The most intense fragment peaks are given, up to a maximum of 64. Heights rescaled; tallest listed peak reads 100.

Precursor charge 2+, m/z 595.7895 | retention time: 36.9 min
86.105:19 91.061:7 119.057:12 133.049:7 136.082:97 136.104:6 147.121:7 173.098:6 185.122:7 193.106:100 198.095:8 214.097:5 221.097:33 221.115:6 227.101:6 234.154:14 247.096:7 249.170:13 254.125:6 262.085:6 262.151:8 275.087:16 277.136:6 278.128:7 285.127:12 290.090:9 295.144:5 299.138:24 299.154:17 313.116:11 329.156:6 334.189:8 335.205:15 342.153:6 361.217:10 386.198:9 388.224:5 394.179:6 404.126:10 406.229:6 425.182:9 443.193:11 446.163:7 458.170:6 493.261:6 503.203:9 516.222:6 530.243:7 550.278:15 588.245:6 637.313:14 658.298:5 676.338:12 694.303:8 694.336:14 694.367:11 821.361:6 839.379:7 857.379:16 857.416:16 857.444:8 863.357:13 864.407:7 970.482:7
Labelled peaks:
406.229  y4
493.261  y5
550.278  y6
637.313  y7
694.336  y8
970.482  y10
Possible peptides:
1) GYLYGSGSATSK (prob. 0.90)
Mods: none; Chemical formula: C52H79N13O19; Calculated monoisotopic mass: 1189.5615 Da; Error: +2.5 ppm; Bonds covered: 6 of 11; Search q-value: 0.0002; Order not shown by the fragments: G1-Y2, L3-Y4, A9-K12

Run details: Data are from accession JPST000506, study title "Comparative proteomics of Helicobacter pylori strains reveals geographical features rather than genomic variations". Sample details: organism: Helicobacter pylori. The protein sample was treated with trypsin for digestion.